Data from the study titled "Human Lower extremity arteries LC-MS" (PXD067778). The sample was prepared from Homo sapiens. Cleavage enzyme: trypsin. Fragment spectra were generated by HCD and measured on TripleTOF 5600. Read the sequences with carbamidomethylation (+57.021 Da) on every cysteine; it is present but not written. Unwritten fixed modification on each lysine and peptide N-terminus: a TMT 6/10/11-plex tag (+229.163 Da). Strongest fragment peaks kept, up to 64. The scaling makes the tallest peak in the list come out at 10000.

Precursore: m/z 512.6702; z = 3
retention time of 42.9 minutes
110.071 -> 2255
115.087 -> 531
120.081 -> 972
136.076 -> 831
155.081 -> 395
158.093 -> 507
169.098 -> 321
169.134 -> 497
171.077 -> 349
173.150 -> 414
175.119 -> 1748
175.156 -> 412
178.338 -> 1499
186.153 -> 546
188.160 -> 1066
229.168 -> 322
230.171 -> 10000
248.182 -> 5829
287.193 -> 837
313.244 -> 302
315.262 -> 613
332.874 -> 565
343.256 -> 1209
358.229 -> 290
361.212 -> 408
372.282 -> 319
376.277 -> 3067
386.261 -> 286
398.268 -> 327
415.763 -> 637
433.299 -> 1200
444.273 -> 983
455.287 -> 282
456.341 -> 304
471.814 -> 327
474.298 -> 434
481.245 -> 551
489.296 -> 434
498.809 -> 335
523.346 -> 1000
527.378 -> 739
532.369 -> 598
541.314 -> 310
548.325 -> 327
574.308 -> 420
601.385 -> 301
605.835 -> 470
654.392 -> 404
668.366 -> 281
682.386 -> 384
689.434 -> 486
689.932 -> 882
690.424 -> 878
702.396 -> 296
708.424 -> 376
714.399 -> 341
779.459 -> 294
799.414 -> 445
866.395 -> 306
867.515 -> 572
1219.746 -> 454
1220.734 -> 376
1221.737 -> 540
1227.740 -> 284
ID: GIKANAFK (0.90)
PTMs: only the fixed ones | Chemical formula: C63[13C]12H125N14[15N]3O16 | Precursor mass error: +5.5 ppm | Intensity explained: 32% | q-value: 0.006 | Measured neutral mass: 1534.989 Da | Order not fixed by the main ion series: I2-K3
Peak assignments:
110.071 -> 2255 <?>
115.087 -> 531 <?>
120.081 -> 972 <immonium F>
136.076 -> 831 <?>
155.081 -> 395 <?>
158.093 -> 507 <?>
169.098 -> 321 <?>
169.134 -> 497 <?>
171.077 -> 349 <?>
173.150 -> 414 <?>
175.119 -> 1748 <?>
175.156 -> 412 <?>
178.338 -> 1499 <?>
186.153 -> 546 <?>
188.160 -> 1066 <?>
229.168 -> 322 <?>
230.171 -> 10000 <whole tag>
248.182 -> 5829 <?>
287.193 -> 837 <b1>
313.244 -> 302 <?>
315.262 -> 613 <?>
332.874 -> 565 <?>
343.256 -> 1209 <?>
358.229 -> 290 <?>
361.212 -> 408 <?>
372.282 -> 319 <a2>
376.277 -> 3067 <y1>
386.261 -> 286 <?>
398.268 -> 327 <?>
415.763 -> 637 <?>
433.299 -> 1200 <?>
444.273 -> 983 <?>
455.287 -> 282 <?>
456.341 -> 304 <?>
471.814 -> 327 <b5++>
474.298 -> 434 <?>
481.245 -> 551 <?>
489.296 -> 434 <?>
498.809 -> 335 <b6-NH3++>
523.346 -> 1000 <y2>
527.378 -> 739 <?>
532.369 -> 598 <?>
541.314 -> 310 <?>
548.325 -> 327 <?>
574.308 -> 420 <?>
601.385 -> 301 <?>
605.835 -> 470 <?>
654.392 -> 404 <?>
668.366 -> 281 <?>
682.386 -> 384 <?>
689.434 -> 486 <?>
689.932 -> 882 <?>
690.424 -> 878 <?>
702.396 -> 296 <?>
708.424 -> 376 <y4>
714.399 -> 341 <?>
779.459 -> 294 <y5>
799.414 -> 445 <?>
866.395 -> 306 <?>
867.515 -> 572 <?>
1219.746 -> 454 <?>
1220.734 -> 376 <?>
1221.737 -> 540 <?>
1227.740 -> 284 <?>